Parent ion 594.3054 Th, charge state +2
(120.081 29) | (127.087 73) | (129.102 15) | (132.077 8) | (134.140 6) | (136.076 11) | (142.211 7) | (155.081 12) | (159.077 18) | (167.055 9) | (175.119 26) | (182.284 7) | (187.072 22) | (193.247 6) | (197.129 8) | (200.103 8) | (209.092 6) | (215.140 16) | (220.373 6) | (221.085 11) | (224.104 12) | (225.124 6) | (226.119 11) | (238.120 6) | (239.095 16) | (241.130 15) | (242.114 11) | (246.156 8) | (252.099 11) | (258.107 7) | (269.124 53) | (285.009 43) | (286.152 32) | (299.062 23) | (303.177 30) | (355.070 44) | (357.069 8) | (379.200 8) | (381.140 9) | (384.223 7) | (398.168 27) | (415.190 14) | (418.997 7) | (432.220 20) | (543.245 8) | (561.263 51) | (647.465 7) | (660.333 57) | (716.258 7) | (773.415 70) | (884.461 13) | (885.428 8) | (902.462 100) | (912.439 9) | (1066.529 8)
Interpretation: NK(carb)ELVEEGAR (0.85) or (carb)-NKELVEEGAR (0.05)
Same sequence; the site is what is uncertain.
Mods: carbamylation on K2
Chemical formula: C48H82N16O19
Calculated mass: 1186.5942 Da
Precursor mass error: +1.7 ppm
Share of listed intensity explained: 52%
Backbone bonds with an ion: 8 of 9
From protein: dihydropyrimidinase (PTSG_03979, F2U7F5)
Taxon: Salpingoeca rosetta
Residues whose order the peaks leave open: N1-K2
Marked peaks (first sequence):
| m/z | ion |
|---|---|
| 159.08 | internal-EG-CO |
| 175.12 | y1+ |
| 187.07 | internal-EG |
| 246.16 | y2+ |
| 258.11 | internal-EGA |
| 269.12 | b2-NH3+ |
| 286.15 | b2+ |
| 303.18 | y3+ |
| 398.17 | b3-NH3+ |
| 415.19 | b3+ |
| 432.22 | y4+ |
| 543.25 | y5-H2O+ |
| 561.26 | y5+ |
| 660.33 | y6+ |
| 773.42 | y7+ |
| 885.43 | b7+ |
| 902.46 | y8+ |

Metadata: Protease used: trypsin.